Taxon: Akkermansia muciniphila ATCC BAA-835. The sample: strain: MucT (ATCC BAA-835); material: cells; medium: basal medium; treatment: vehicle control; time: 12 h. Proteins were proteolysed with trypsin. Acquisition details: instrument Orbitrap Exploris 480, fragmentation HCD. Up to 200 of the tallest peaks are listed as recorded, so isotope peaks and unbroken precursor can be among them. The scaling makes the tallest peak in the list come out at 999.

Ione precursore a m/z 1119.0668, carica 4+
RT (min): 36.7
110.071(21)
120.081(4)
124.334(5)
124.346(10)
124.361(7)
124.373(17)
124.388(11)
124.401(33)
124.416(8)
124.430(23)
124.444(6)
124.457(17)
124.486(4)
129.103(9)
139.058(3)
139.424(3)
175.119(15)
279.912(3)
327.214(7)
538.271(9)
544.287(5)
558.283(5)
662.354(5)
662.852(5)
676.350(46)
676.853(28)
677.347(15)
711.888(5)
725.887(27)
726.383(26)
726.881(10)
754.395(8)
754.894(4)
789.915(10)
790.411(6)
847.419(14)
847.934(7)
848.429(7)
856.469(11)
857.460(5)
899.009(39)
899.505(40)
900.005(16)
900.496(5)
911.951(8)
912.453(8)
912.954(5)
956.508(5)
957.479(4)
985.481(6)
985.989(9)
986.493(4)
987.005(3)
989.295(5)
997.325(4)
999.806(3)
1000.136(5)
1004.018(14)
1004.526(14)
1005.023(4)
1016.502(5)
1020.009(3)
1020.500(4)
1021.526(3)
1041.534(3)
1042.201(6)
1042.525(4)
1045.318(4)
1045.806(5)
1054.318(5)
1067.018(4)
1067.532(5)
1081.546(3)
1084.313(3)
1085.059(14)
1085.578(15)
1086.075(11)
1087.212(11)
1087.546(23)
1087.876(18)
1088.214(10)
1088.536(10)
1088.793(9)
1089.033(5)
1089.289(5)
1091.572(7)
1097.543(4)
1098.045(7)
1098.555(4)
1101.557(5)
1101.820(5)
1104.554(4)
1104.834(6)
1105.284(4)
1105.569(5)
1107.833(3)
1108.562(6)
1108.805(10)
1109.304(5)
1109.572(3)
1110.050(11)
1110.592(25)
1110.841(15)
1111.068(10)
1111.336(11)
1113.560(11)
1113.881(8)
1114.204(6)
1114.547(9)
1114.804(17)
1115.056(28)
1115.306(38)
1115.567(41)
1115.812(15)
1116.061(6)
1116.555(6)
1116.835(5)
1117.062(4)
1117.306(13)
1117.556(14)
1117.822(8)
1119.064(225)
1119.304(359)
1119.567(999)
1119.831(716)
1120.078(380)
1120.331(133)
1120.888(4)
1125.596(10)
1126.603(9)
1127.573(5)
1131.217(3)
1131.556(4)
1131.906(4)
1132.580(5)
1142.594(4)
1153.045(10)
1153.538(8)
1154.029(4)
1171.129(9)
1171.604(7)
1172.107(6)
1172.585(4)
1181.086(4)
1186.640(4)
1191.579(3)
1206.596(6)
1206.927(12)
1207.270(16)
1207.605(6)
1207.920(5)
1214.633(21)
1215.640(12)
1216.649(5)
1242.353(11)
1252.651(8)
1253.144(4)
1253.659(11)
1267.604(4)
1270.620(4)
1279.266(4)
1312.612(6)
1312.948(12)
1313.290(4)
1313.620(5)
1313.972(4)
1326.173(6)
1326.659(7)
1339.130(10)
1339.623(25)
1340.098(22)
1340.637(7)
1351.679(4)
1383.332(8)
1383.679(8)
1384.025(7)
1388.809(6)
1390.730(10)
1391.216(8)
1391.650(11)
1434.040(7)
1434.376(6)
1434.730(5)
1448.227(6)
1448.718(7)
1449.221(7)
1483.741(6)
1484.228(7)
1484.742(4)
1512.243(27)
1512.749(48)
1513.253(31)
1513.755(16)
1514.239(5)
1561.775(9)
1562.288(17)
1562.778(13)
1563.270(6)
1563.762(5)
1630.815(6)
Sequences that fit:
1) LGRPVFADCGVVHVGADEFYGDKEDYRHFANAVLTHALKR (0.90)
Modifications: none; Theoretical neutral mass: 4472.2237 Da; Intensity explained: 24%; Protein match: Beta-hexosaminidase Amuc_2136 (Amuc_2136, B2UPR7)
Assignments: imm(H) 110.07, imm(F) 120.08, y1 175.12, b3 327.21, b11++ 558.28, b13++ 676.35, b13++ 13C 676.85, b14++ 725.89, b14++ 13C 726.38, b14++ 13C2 726.88, b15++ 754.40, b15++ 13C 754.89, b16++ 789.92, b16++ 13C 790.41, b17++ 847.42, b8 856.47, y15++ 899.01, y15++ 13C 899.51, y15++ 13C2 900.01, b18++ 911.95, b18++ 13C 912.45, b18++ 13C2 912.95, y16++ 956.51, b19++ 985.48, b19++ 13C 985.99, b19++ 13C2 986.49, b10 1016.50, y27+++ 1041.53, b20++ 1067.02, y28+++ 1087.21, y28+++ 13C 1087.55, y28+++ 13C2 1087.88, y28+++ 13C3 1088.21, b11-H2O 1097.54, b11-H2O 13C 1098.56, precursor-NH3++++ 1114.80, precursor-NH3++++ 13C 1115.06, precursor-NH3++++ 13C2 1115.31, precursor++++ 1119.06, y19++ 1142.59, b22++ 1153.05, b22++ 13C 1153.54, y20++ 1171.13, a12 1186.64, y32+++ 1206.60, y32+++ 13C 1206.93, y32+++ 13C2 1207.27, y32+++ 13C3 1207.61, b12 1214.63, b12 13C 1215.64, b12 13C2 1216.65, y21++ 1252.65, y21++ 13C 1253.14, y22++ 1326.17, b25++ 1339.13, b25++ 13C 1339.62, b13 1351.68, y24++ 1448.23, y24++ 13C 1448.72, y24++ 13C2 1449.22, y25++ 1483.74, y26++ 1512.24, y26++ 13C 1512.75, y26++ 13C2 1513.25, y26++ 13C3 1513.76, y27++ 1561.78, y27++ 13C 1562.29, y27++ 13C2 1562.78, y27++ 13C3 1563.27